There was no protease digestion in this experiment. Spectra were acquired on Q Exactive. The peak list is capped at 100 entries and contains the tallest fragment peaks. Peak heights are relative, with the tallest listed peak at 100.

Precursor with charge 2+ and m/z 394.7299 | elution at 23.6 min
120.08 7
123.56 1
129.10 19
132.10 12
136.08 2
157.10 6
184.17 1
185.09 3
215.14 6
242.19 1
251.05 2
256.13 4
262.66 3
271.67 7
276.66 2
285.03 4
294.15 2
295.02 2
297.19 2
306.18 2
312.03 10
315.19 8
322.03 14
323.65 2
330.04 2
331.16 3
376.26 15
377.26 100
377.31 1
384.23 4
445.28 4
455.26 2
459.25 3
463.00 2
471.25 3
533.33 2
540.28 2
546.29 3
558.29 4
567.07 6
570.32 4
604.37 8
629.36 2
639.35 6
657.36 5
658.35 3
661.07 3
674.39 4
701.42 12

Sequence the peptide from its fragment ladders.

The precursor has m/z 394.7299 and charge 2+, which gives a neutral mass of 787.445 Da.

y series, read from the C-terminus, starting from water plus a proton (19.018):
y1 132.10: +113.08 = L/I
y? 533.33: +401.23 = a gap of unknown composition
y? 604.37: +71.04 = A
y? 701.42: +97.05 = P
Gap between the last y ion and the whole peptide (MH+): 87.03 = S

From the N-terminus, the b series, with one proton (1.007) as its origin:
b2 185.09: +184.08 = a mass that would fit P + S
b3 256.13: +71.04 = A
b4 384.23: +128.10 = K
b5 471.25: +87.02 = S
b6 558.29: +87.04 = S
b7 657.36: +99.07 = V
MH+ - H2O - last b ion: 113.08 = L/I

SPAKSSVL is the matched peptide, and its calculated mass is 787.444 Da. The steps do not tell L from I, so the letters chosen there are not shown by the ladders.

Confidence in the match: confident
Fragment matches:
  132.10 y1
  701.42 y7
  604.37 y6
  157.10 a2
  639.35 b7-H2O
  657.36 b7
  256.13 b3
  570.32 int(PAKSSV)
  558.29 b6
  384.23 b4
  185.09 b2
  471.25 b5
  533.33 y5
  540.28 b6-H2O
  629.36 a7
  297.19 int(PAK)